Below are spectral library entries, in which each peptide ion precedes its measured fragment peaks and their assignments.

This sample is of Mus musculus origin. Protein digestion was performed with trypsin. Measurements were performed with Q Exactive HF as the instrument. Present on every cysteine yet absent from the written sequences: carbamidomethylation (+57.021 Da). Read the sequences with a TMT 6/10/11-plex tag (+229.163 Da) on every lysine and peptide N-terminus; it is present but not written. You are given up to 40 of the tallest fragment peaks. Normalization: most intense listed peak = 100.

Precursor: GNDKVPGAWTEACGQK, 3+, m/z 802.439
158.093 7 int(GQ-CO)
159.092 9 immonium W
171.113 13
175.119 8
186.087 7 int(GQ)
186.153 6
188.160 5
226.119 10 int(PGA)
230.170 100 cleaved tag
284.197 8
313.243 6
347.204 5
376.276 33 y1
401.235 6 b2
429.339 5 int(KV-CO)
437.263 24 b4(2+)
457.334 5 int(KV)
472.800 30
486.798 17 b5(2+)
497.283 16
504.335 6 y2
516.262 50 b3
561.356 26 y3
563.835 21 b7(2+)
585.356 17
599.353 18 b8(2+)
678.396 8
692.392 6 b9(2+)
719.402 5
721.386 17 y4
790.476 5
792.424 20 y5
807.439 5 b11(2+)
818.470 7
873.520 15 b4
921.467 8 y6
944.593 10 a5
972.589 11 b5
1022.514 12 y7
1433.704 10 y11
Posterior probability: 90%